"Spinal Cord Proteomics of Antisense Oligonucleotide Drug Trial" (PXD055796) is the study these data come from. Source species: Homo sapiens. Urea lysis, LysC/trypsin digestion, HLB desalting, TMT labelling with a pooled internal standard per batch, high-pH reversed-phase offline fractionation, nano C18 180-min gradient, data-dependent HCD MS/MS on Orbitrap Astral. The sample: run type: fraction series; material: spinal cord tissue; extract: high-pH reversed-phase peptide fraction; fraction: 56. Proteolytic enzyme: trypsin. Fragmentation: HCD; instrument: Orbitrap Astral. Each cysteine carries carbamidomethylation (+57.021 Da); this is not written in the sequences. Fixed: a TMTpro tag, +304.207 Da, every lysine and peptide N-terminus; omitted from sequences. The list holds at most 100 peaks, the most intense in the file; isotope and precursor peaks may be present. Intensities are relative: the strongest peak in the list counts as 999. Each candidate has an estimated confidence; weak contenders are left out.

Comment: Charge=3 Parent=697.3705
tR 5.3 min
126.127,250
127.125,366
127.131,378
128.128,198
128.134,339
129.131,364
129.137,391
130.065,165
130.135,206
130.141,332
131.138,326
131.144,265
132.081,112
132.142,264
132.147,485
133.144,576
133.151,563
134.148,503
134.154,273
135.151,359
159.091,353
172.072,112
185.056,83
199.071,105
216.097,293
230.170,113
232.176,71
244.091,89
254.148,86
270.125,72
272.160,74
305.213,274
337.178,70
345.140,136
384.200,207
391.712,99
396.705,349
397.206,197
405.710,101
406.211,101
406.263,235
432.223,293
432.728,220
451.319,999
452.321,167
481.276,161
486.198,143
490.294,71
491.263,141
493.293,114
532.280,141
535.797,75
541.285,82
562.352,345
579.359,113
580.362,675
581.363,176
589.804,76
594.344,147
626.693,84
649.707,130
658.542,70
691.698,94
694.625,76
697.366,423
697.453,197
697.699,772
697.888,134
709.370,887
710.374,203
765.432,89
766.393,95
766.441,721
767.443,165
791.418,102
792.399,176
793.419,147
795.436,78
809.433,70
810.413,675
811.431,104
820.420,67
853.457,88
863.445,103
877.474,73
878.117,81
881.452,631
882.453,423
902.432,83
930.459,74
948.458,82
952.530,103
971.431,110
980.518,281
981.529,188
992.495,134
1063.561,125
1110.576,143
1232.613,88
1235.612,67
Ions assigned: 451.319 -> y1 +K | 580.362 -> y2 +E | 766.441 -> y3 +W | 1110.576 -> y6 +TNE | 406.263 -> b1 +T | 493.293 -> b2 +S | 594.344 -> b3 +T | 709.370 -> b4 +D | 810.413 -> b5 +T | 881.452 -> b6 +A | 980.518 -> b7 +V | 562.352 -> y2-H2O | 877.474 -> y4-H2O | 992.495 -> y5-NH3 | 792.399 -> b5-H2O | 863.445 -> b6-H2O | 1063.561 -> b8-H2O | 853.457 -> a6 | 952.530 -> a7 | 691.698 -> prec-NH3^3 | 697.366 -> prec^3 | 216.097 -> TN internal | 244.091 -> NE internal | 254.148 -> TAV-H2O internal | 272.160 -> TAV internal | 345.140 -> TNE internal | 159.091 -> Imm-W | 305.213 -> intact tag | 126.127 -> tag reporter | 127.125 -> tag reporter | 127.131 -> tag reporter | 128.128 -> tag reporter | 128.134 -> tag reporter | 129.131 -> tag reporter | 129.137 -> tag reporter | 130.135 -> tag reporter | 130.141 -> tag reporter | 131.138 -> tag reporter | 131.144 -> tag reporter | 132.142 -> tag reporter | 132.147 -> tag reporter | 133.144 -> tag reporter | 133.151 -> tag reporter | 134.148 -> tag reporter | 134.154 -> tag reporter | 135.151 -> tag reporter | 452.321 -> y1 isotope | 581.363 -> y2 isotope | 697.699 -> prec^3 isotope | 710.374 -> b4 isotope | 767.443 -> y3 isotope | 882.453 -> b6 isotope | 981.529 -> b7 isotope
Peptide call: TSTDTAVTNEWEK
Confidence in the match: secure
Could also be: none
Mass error: +3.4 ppm; Matched intensity: 76%; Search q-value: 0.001; Protein: Band 4.1-like protein 3 (EPB41L3, Q9Y2J2); Location: 745-757; Protein's organism: Homo sapiens; Specificity: one end was not made by the enzyme; Order not shown by the fragments: T8-E10